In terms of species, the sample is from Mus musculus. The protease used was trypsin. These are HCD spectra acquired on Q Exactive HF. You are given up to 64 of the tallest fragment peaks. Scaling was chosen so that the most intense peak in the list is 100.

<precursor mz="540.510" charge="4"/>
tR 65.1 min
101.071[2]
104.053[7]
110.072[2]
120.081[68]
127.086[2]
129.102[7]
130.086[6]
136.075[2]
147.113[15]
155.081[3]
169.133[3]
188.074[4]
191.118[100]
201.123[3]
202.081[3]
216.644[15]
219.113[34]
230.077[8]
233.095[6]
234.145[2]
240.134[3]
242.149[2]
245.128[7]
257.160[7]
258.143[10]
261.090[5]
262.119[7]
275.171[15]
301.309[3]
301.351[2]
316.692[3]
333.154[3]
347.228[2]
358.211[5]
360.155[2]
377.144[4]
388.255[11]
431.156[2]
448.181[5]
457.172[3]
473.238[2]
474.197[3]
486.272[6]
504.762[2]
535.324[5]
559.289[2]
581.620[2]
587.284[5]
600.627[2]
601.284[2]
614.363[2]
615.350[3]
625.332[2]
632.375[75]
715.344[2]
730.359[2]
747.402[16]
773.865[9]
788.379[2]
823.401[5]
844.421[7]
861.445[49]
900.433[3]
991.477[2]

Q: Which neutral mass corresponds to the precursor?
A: 2158.011 Da. Working: subtract the proton mass 1.00728 from the m/z, then multiply by 4.

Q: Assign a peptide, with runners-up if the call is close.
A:
  MEVGPVSSSRFGHYYDLSK (firm, 99%)

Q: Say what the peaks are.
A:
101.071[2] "none"
104.053[7] "M immonium"
110.072[2] "H immonium"
120.081[68] "F immonium"
127.086[2] "none"
129.102[7] "y1-H2O"
130.086[6] "y1-NH3"
136.075[2] "Y immonium"
147.113[15] "y1"
155.081[3] "none"
169.133[3] "none"
188.074[4] "none"
191.118[100] "none"
201.123[3] "none"
202.081[3] "none"
216.644[15] "none"
219.113[34] "none"
230.077[8] "none"
233.095[6] "a2"
234.145[2] "y2"
240.134[3] "none"
242.149[2] "none"
245.128[7] "none"
257.160[7] "none"
258.143[10] "none"
261.090[5] "b2"
262.119[7] "none"
275.171[15] "none"
301.309[3] "none"
301.351[2] "none"
316.692[3] "none"
333.154[3] "none"
347.228[2] "y3"
358.211[5] "none"
360.155[2] "b3"
377.144[4] "none"
388.255[11] "none"
431.156[2] "none"
448.181[5] "none"
457.172[3] "none"
473.238[2] "none"
474.197[3] "none"
486.272[6] "none"
504.762[2] "none"
535.324[5] "none"
559.289[2] "none"
581.620[2] "y15+++"
587.284[5] "none"
600.627[2] "y16+++"
601.284[2] "none"
614.363[2] "none"
615.350[3] "none"
625.332[2] "none"
632.375[75] "none"
715.344[2] "none"
730.359[2] "none"
747.402[16] "none"
773.865[9] "y13++"
788.379[2] "y6"
823.401[5] "y14++"
844.421[7] "none"
861.445[49] "none"
900.433[3] "y16++"
991.477[2] "none"
Probable co-eluting peptide: AFNDPFIQK/2 at m/z 540.28, with b2 219.113, y2 275.171, b3 333.154, y3 388.255, b4 448.181, y4 535.324, y5 632.375, y6 747.402, y7 861.445